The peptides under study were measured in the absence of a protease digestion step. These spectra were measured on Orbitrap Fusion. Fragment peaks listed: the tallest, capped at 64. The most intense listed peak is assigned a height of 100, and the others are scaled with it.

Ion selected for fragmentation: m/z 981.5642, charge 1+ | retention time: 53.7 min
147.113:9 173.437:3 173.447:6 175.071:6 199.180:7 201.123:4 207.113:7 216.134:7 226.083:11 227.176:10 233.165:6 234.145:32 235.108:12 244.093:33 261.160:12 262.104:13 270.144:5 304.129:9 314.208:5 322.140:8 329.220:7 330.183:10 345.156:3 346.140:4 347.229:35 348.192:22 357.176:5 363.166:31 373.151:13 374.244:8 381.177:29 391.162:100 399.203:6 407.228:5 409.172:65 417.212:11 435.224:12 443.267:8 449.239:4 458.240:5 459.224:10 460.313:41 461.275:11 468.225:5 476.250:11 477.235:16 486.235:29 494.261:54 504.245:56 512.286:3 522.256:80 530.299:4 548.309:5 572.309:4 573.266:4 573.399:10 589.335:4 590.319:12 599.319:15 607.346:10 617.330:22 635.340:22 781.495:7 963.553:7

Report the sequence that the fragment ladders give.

Converting the precursor at m/z 981.5642 (1+) to neutral mass gives 980.557 Da.

From a start of water plus a proton (19.018), the y ions read from the C-terminal end:
y1 147.113: +128.095 = K
y2 234.145: +87.032 = S
y3 347.229: +113.084 = L/I
y4 460.313: +113.084 = L/I
MH+ - last y ion: 521.25 = a gap, not read here

b fragments, read from the N-terminus, starting with one proton (1.007):
b2 261.160: +260.153 = a gap (could be F + L/I, in either order)
b3 348.192: +87.032 = S
b4 435.224: +87.032 = S
b5 522.256: +87.032 = S
b6 635.340: +113.084 = L/I
Beyond the last b ion, up to the whole peptide (MH+, less water): 328.21 = a gap, not read here

So far the sequence reads [260.153 Da]SSSLLSK, with masses in place of the unread parts. I and L are not distinguished.

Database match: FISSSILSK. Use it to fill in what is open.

FI weighs 260.152, for the gap of 260.153.
Its calculated mass is 980.554 Da, and the precursor gives 980.557.

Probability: 0.99
Peak assignments: 147.113 [y1+], 216.134 [y2-H2O+], 233.165 [a2+], 234.145 [y2+], 244.093 [internal SSS-H2O], 261.160 [b2+], 262.104 [internal SSS], 314.208 [internal SIL], 329.220 [y3-H2O+], 347.229 [y3+], 348.192 [b3+], 407.228 [a4+], 417.212 [b4-H2O+], 435.224 [b4+], 460.313 [y4+], 494.261 [a5+], 504.245 [b5-H2O+], 522.256 [b5+], 607.346 [a6+], 617.330 [b6-H2O+], 635.340 [b6+], 963.553 [precursor-H2O+]